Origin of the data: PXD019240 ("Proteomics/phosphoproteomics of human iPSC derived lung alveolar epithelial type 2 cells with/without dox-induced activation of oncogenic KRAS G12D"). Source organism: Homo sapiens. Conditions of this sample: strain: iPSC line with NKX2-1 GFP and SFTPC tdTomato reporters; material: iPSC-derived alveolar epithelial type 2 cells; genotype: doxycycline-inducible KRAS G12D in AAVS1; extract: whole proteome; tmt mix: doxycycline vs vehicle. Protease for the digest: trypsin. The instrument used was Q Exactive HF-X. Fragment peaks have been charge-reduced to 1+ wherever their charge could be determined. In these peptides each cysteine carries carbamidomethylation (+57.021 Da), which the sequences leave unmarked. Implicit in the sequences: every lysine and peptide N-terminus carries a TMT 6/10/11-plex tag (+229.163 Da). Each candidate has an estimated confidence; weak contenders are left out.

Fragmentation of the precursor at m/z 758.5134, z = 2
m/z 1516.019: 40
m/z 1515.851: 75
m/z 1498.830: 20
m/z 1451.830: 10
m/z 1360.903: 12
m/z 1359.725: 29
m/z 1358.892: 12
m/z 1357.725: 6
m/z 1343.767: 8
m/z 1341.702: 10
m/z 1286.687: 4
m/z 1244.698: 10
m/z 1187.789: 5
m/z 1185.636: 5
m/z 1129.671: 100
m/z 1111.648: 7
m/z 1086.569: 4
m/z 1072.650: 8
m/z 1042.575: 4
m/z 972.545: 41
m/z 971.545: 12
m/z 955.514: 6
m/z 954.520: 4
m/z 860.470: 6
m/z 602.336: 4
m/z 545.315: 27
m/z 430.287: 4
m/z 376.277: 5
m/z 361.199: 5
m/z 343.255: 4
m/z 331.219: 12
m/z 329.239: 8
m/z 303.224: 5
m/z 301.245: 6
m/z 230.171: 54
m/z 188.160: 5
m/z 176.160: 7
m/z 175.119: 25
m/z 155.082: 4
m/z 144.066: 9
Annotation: 376.277 is y1; 1187.789 is y6; 329.239 is b1; 301.245 is a1; 1516.019 is precursor; 230.171 is intact tag
Putative IDs:
1. VLNLNKK (prob. 0.45)
Precursor neutral mass: 1515.012 Da